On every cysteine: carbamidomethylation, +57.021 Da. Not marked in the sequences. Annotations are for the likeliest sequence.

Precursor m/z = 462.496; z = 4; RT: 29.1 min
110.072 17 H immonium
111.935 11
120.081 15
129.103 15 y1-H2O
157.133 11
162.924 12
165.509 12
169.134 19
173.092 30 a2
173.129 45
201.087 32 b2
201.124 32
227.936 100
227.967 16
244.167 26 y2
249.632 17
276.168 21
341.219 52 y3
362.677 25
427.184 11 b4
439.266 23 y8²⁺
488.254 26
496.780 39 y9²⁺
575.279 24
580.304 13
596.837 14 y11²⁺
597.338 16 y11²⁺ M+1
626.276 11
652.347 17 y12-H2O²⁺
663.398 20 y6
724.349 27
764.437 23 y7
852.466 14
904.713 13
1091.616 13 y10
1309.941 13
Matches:
* AEEPVETVDLTGHKPPK, probability 99%
PTMs: none
Calculated mass: 1845.9472 Da
Matched intensity: 42%
Organism: Heterocephalus glaber

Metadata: The study covers Mus musculus and Heterocephalus glaber. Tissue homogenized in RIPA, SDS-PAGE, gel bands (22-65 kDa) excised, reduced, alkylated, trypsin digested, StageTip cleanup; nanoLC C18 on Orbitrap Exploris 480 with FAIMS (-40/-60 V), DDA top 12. Conditions of this sample: extract: in-gel tryptic digest. Enzymatic digestion was performed using trypsin. Mass spectrometer: Orbitrap Exploris 480. Fragmentation method: HCD.